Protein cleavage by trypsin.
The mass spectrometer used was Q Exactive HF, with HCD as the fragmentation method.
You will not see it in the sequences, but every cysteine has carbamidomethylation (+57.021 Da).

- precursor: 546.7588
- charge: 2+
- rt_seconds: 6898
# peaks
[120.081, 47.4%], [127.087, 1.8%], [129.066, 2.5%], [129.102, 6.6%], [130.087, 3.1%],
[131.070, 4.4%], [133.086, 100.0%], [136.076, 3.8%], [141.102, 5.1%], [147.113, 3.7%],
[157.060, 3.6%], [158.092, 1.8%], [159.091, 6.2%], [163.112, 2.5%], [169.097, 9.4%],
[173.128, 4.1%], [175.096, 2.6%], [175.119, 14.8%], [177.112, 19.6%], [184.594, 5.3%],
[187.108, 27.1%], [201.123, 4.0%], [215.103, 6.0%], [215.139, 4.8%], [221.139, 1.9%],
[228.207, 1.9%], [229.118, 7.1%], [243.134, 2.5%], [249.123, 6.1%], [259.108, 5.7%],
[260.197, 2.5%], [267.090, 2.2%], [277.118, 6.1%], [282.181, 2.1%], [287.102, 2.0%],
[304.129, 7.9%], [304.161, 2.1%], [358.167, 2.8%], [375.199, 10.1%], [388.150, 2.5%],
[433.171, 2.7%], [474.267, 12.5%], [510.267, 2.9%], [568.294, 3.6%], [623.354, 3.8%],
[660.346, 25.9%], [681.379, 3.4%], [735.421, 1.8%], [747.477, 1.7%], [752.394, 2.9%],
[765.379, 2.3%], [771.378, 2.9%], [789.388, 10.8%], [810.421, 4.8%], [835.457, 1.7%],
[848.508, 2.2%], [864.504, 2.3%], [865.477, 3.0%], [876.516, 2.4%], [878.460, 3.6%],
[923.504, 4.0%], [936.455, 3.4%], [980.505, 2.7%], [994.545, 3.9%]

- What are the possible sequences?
  [Acetyl]-NFEWVAER
Posterior probability: 90%

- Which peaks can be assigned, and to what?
  y1 175.119, y2 304.161, y3 375.199, y4 474.267, y5 660.346, y6 789.388, y7 936.455, b1 157.060, b2 304.129, b3 433.171, y1-NH3 158.092, y6-H2O 771.378, b2-NH3 287.102, a1 129.066, imm. F 120.081, imm. W 159.091

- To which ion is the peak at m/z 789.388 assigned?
  The peak at m/z 789.388 is the ion y6, which here means the last 6 residues (EWVAER), charge 1+.